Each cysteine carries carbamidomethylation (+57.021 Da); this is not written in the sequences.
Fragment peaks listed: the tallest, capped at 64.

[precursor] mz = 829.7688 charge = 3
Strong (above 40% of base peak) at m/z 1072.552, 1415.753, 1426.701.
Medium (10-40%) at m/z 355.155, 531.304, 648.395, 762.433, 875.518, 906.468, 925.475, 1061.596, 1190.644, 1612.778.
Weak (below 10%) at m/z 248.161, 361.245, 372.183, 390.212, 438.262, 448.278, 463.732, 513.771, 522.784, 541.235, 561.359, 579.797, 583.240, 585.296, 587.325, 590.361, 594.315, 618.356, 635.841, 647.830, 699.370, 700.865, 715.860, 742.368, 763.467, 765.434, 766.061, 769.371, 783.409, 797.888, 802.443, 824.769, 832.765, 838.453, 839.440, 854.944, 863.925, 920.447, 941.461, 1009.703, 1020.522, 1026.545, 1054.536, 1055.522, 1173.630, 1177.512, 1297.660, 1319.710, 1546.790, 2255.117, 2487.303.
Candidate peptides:
1. KTIQFGYSFPQEWINSISLTK [very high]
Modified residues: none; Elemental formula: C117H175N27O33; Calculated mass: 2486.2846 Da; Backbone bonds with an ion: 14 of 20; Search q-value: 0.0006; Measured neutral mass: 2486.285 Da; Termini: one end was not made by the enzyme
Peak assignments: 248.161 [y(2)], 361.245 [y(3)], 438.262 [y(8)^2], 448.278 [y(4)], 522.784 [y(9)-NH3^2], 531.304 [y(9)^2], 561.359 [y(5)], 585.296 [b(10)^2], 618.356 [b(5)], 648.395 [y(6)], 699.370 [y(12)-H2O^2], 762.433 [y(7)], 797.888 [b(13)-H2O^2], 838.453 [b(7)], 875.518 [y(8)], 920.447 [b(15)^2], 925.475 [b(8)], 1020.522 [b(17)^2], 1054.536 [b(9)-H2O], 1055.522 [b(9)-NH3], 1061.596 [y(9)], 1072.552 [b(9)], 1173.630 [y(10)-NH3], 1190.644 [y(10)], 1297.660 [b(11)], 1415.753 [y(12)], 1426.701 [b(12)], 1612.778 [b(13)], 2487.303 [parent]

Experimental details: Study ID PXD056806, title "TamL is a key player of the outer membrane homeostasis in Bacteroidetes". The sample was taken from Flavobacterium johnsoniae. The sample: medium: CYE medium. Proteins were cut into peptides with trypsin. Measurements were performed with timsTOF Pro as the instrument.